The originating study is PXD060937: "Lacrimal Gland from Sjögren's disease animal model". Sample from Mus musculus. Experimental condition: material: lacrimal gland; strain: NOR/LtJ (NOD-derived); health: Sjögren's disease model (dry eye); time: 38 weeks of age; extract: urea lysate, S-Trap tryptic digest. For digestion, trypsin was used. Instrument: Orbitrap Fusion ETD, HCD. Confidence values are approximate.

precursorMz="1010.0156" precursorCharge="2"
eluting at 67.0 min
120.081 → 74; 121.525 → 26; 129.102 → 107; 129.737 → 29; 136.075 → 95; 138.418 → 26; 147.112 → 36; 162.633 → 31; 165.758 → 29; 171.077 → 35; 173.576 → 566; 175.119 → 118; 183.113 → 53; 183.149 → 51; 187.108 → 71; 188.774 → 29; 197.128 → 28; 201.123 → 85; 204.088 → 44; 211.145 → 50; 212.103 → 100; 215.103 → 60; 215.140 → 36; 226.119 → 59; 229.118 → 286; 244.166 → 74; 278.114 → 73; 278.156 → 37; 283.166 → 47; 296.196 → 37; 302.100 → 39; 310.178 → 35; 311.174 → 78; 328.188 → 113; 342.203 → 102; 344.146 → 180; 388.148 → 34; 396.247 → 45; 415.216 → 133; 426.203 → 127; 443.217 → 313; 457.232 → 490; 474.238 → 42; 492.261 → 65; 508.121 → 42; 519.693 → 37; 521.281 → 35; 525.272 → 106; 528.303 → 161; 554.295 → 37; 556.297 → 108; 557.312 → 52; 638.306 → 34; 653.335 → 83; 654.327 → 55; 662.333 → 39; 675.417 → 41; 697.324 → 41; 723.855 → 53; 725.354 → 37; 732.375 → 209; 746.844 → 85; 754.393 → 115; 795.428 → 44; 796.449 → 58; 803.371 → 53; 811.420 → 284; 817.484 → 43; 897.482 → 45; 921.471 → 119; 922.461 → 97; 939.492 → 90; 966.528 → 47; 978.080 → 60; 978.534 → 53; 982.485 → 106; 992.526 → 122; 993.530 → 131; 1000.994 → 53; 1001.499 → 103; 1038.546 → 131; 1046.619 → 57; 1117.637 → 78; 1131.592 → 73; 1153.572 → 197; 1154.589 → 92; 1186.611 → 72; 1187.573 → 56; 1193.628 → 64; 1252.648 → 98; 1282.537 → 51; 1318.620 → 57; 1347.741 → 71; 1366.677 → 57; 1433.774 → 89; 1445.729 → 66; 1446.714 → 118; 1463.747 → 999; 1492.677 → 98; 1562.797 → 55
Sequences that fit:
1. LDIDVPNVDVQGPELHMK: confident, 99%
Modified residues: none | Explained intensity: 58% | Source protein: AHNAK nucleoprotein (Ahnak, E9Q616) | Location: 858-875 | Measured neutral mass: 2018.017 Da | Order taken from the database: L1-D2, P13-E14
Peak annotations: y1 (147.112), y2 (278.156), y3 (415.216), y4 (528.303), y6 (754.393), y7 (811.420), y8 (939.492), y9 (1038.546), y10 (1153.572), y11 (1252.648), y12 (1366.677), y13 (1463.747), y13++ (732.375), y14 (1562.797), b2 (229.118), b3 (342.203), b4 (457.232), b5 (556.297), y1-H2O (129.102), y8-H2O (921.471), y8-NH3 (922.461), y13-H2O (1445.729), y13-NH3 (1446.714), y13-NH3++ (723.855), a2 (201.123), prec-H2O++ (1000.994), prec-NH3++ (1001.499), int. DV-CO (187.108), int. VP (197.128), int. PN (212.103), int. DV (215.103), int. VPN (311.174), int. IDV (328.188), int. DID (344.146), int. DVPN (426.203), int. DIDV (443.217), int. PNVDV (525.272)